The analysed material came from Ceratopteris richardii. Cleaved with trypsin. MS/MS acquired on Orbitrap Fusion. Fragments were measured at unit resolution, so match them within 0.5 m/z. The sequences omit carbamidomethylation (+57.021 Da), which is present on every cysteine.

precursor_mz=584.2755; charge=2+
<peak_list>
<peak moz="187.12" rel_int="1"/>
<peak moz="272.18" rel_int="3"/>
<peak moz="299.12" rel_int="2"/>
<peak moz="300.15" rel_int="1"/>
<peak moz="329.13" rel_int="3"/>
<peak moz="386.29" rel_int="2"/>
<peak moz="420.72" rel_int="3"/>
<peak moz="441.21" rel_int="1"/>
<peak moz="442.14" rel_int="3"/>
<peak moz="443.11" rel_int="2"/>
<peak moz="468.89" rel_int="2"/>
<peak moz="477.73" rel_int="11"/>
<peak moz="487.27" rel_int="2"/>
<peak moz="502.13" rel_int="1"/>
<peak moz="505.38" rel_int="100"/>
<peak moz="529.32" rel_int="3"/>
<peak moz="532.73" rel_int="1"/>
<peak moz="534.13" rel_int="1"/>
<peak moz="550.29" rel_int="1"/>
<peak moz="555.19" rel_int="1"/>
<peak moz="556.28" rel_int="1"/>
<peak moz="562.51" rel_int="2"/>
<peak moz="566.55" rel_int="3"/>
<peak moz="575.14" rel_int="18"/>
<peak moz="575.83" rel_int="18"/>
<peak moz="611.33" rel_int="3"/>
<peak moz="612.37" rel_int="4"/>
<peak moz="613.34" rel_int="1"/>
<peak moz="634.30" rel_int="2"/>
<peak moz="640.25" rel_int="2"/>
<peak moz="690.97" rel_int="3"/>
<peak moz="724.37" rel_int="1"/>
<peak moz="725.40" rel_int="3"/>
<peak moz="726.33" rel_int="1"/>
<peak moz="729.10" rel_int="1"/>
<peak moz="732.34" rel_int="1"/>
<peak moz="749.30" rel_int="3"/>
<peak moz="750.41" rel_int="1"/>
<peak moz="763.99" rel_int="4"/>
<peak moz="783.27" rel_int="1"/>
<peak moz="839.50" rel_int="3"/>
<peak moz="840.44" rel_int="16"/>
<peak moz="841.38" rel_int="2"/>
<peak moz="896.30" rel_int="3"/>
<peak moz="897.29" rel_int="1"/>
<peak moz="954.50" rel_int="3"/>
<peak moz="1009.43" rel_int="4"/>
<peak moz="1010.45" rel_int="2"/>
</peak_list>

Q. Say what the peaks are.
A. [(272.18, "y2+"), (487.27, "y4+"), (634.30, "y5+"), (749.30, "y6+"), (1009.43, "y8+"), (505.38, "y8++"), (534.13, "b5+"), (896.30, "b8+"), (575.14, "precursor-H2O++"), (750.41, "y6+ iso1"), (897.29, "b8+ iso1"), (1010.45, "y8+ iso1")]

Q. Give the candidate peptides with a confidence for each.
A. {"GTPYDFTNPR": "secure, 99%"}

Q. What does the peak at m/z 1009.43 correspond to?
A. m/z 1009.43 is assigned as y8+, that is, the last 8 residues (PYDFTNPR), charge 1+.